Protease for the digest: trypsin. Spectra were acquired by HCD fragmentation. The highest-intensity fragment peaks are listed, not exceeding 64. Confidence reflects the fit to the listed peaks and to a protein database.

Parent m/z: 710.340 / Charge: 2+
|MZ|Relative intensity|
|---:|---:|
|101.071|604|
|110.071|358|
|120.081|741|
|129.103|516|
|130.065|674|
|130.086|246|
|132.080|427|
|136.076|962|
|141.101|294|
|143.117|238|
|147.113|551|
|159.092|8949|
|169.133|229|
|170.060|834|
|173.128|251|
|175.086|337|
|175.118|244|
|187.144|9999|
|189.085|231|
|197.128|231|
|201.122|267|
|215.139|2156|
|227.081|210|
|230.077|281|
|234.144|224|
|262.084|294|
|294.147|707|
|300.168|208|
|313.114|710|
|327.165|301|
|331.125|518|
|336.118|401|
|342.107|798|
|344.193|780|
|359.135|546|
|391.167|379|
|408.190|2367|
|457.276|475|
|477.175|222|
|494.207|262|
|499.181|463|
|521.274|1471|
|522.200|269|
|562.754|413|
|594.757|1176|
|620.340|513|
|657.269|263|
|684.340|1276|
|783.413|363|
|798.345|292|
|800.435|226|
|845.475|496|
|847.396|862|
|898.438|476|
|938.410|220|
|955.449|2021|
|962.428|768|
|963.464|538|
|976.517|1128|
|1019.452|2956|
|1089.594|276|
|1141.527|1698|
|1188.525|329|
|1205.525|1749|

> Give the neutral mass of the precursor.
1418.665 Da. Working: subtract the proton mass 1.00728 from the m/z, then multiply by 2.

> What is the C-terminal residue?
That is lysine (K).

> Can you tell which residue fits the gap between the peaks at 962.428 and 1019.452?
The peaks are 57.024 apart, matching glycine (G) with residue mass 57.021.

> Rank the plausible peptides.
TLWGDYYINM[+15.9949]K
Conf.: probable

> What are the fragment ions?
y1-H2O+	129.103
y1-NH3+	130.086
imm(Y)	136.076
y1+	147.113
imm(W)	159.092
a2+	187.144
b2-H2O+	197.128
b2+	215.139
internal NM[+15.9949]	262.084
y2+	294.147
internal LW	300.168
internal GDY	336.118
y3-CH4SO+	344.193
internal WGD	359.135
y3-NH3+	391.167
y3+	408.190
y4-CH4SO+	457.276
internal GDYY	499.181
y4+	521.274
internal WGDY	522.200
y9-NH3++	594.757
y5-CH4SO+	620.340
y5+	684.340
y6+	847.396
y8-CH4SO+	955.449
y7+	962.428
y8+	1019.452
y9-CH4SO+	1141.527
y9+	1205.525

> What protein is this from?
Elongation factor-like GTPase 1 (EFL1, Q7Z2Z2), residues 266 to 276.

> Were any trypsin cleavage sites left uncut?
It has none.